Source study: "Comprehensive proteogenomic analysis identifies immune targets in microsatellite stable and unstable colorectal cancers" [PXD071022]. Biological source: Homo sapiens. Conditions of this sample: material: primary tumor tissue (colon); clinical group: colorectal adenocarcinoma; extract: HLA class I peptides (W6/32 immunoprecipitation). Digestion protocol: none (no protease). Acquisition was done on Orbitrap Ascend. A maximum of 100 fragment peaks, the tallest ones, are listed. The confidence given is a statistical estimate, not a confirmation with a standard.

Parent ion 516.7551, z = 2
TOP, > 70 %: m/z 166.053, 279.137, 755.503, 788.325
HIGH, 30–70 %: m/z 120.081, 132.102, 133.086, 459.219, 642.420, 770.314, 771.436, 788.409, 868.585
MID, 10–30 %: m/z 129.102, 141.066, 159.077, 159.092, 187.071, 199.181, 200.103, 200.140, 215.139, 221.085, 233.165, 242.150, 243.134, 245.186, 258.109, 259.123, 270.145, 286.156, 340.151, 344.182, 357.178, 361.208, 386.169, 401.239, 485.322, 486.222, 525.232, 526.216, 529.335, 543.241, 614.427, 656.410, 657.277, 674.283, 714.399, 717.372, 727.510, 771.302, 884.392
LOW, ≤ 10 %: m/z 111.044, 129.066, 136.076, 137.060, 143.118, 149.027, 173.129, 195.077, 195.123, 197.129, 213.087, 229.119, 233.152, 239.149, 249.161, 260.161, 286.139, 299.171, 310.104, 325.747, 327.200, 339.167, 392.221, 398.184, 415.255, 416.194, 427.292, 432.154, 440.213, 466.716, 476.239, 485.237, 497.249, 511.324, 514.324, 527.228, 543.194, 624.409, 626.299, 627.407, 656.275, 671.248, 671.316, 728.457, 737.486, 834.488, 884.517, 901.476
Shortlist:
  QEVEGMNIL (0.99)
Modifications: none | Precursor error: -0.1 ppm | Share of listed intensity explained: 23% | From protein: Neutral amino acid transporter B(0) (SLC1A5, Q15758) | Location: 224-232 | Stretches of unproven order: Q1-E2
Peaks accounted for:
mz,ion
132.102,y1
245.186,y2
258.109,b2
286.139,int VEG
339.167,b3-18
340.151,b3-17
357.178,b3
416.194,int GMNI
432.154,int EGMN
486.222,b4
525.232,b5-18
526.216,b5-17
543.241,b5
656.275,b6-18
674.283,b6
770.314,b7-18
771.302,b7-17
788.325,b7